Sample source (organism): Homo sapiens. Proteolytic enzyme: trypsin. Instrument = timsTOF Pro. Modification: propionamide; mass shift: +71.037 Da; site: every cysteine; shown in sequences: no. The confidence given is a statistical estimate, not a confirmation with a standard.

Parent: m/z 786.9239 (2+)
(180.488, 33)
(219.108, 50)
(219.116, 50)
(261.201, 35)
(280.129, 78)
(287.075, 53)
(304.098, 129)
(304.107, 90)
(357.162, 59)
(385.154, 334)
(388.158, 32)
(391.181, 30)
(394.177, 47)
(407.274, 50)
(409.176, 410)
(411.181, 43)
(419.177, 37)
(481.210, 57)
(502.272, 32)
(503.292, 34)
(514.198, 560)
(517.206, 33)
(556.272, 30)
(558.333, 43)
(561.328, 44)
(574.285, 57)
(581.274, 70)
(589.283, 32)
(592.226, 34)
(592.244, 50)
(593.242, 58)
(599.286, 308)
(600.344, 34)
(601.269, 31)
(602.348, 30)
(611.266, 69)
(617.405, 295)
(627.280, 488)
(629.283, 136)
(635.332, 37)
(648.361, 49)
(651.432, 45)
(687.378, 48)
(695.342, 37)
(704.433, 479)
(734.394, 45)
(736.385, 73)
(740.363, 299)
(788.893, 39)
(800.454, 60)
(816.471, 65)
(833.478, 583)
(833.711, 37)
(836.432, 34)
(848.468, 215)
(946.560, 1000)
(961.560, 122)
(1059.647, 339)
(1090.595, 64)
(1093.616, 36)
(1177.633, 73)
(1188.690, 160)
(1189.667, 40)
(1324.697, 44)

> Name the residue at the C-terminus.
Lysine (K)

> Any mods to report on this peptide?
Yes. Modification entry: cyclisation to pyroglutamate on the N-terminus.

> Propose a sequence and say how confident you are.
[Gln->pyro-Glu]-QVCEIIESPLFLK
Reliability: high

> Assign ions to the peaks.
y5 = 617.405, y6 +S = 704.433, y7 +E = 833.478, y8 +I = 946.560, y9 +I = 1059.647, y10 +E = 1188.690, b3 +[Gln->pyro-Glu]-QVC = 385.154, b4 +E = 514.198, b5 +I = 627.280, b6 +I = 740.363, a3 = 357.162, a5 = 599.286, int(CE) = 304.098

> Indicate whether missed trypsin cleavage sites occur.
Missed sites: 0.